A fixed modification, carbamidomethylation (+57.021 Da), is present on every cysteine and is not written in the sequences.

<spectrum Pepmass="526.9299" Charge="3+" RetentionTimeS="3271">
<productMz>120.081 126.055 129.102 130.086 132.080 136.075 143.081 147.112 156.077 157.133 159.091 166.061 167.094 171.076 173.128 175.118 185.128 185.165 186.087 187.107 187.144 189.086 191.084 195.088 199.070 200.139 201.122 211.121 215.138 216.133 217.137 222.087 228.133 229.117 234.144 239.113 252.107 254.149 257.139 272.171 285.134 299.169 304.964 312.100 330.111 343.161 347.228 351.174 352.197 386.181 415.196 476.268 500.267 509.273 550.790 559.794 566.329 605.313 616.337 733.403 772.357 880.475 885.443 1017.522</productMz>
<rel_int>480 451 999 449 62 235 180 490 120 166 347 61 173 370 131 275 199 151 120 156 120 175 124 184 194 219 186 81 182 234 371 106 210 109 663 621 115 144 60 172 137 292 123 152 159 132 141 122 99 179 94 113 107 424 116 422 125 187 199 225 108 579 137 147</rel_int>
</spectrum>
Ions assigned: 147.112 y1 +K, 234.144 y2 +S, 347.228 y3 +I, 476.268 y4 +E, 605.313 y5 +E, 733.403 y6 +K, 880.475 y7 +F, 509.273 y8++ +H, 559.794 y9++ +T, 616.337 y10++ +I, 129.102 y1-H2O, 130.086 y1-NH3, 216.133 y2-H2O, 500.267 y8-H2O++, 550.790 y9-H2O++, 199.070 b2-H2O, 330.111 b3-H2O, 189.086 a2, 352.197 int ITH, 386.181 int THF, 120.081 imm F
Interpretation: ESMITHFKEEISK, high
Mods: none
Intensity explained: 46%
Bond coverage: 10 of 12
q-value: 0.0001
Protein's organism: Mus musculus
Observed mass: 1577.768 Da

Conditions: The sample under study is from Mus musculus. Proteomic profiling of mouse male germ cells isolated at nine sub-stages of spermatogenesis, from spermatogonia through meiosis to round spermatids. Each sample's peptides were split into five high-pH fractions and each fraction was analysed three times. Recorded for this sample: material: male germ cells; fraction: fraction 2. The digesting enzyme was trypsin. Instrument and fragmentation method: Q Exactive HF, HCD.